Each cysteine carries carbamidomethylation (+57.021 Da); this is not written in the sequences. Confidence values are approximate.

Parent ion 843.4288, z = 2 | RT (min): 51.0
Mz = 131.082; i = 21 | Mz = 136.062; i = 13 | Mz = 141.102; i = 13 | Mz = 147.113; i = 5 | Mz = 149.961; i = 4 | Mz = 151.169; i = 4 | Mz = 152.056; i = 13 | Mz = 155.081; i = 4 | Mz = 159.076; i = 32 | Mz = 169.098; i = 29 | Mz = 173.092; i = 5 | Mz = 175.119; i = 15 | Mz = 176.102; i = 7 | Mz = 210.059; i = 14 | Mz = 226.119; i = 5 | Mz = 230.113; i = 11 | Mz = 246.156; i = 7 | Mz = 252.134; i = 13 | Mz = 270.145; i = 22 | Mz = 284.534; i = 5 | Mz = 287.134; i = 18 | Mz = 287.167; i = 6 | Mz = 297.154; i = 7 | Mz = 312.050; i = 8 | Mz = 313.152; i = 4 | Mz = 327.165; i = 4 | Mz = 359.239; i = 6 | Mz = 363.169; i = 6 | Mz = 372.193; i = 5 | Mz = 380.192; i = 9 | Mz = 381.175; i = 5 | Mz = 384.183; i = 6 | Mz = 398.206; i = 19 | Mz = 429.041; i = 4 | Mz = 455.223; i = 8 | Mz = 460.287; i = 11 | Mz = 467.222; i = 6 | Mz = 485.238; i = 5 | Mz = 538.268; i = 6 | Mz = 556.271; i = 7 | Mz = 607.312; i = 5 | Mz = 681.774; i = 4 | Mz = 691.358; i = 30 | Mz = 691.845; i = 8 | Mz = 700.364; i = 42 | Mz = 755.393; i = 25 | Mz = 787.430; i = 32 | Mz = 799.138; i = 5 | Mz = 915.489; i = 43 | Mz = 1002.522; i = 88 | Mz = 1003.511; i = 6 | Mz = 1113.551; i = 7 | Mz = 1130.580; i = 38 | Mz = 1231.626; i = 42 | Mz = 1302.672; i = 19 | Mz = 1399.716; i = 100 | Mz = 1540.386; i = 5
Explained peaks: 175.119: y1 +R | 246.156: y2 +A | 359.239: y3 +L | 460.287: y4 +T | 787.430: y7 +PTE | 915.489: y9 +AG | 1002.522: y10 +S | 1130.580: y11 +Q | 1231.626: y12 +T | 1302.672: y13 +A | 1399.716: y14 +P | 700.364: y14^2 | 159.076: b2 +SA | 287.134: b3 +Q | 384.183: b4 +P | 455.223: b5 +A | 556.271: b6 +T | 1113.551: y11-NH3 | 607.312: y12-H2O^2 | 691.358: y14-H2O^2 | 691.845: y14-NH3^2 | 755.393: y15-H2O^2 | 131.082: a2 | 141.102: PA-CO internal | 155.081: GP internal | 169.098: PA internal | 173.092: AT internal | 226.119: QP internal | 230.113: TQ internal | 252.134: PAT-H2O internal | 270.145: PAT internal | 297.154: AQP internal | 313.152: SAGP internal | 327.165: AGPT internal | 398.206: QPAT internal | 485.238: PATQS internal
Peptide: SAQPATQSAGPTETLAR
Posterior probability: 99%
PTMs: none
Error: +3.0 ppm
Explained intensity: 84%
Cleavages seen: 12 of 16
Protein: Adenylate kinase (let-754, P34346)
Position in protein: 9-25
Taxon: Caenorhabditis elegans
Neutral mass: 1684.843 Da
Termini: one end was not made by the enzyme

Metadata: Species listed for the study: Caenorhabditis elegans and Homo sapiens. Peptides were produced with trypsin as the protease. Which instrument and fragmentation? Q Exactive HF and HCD.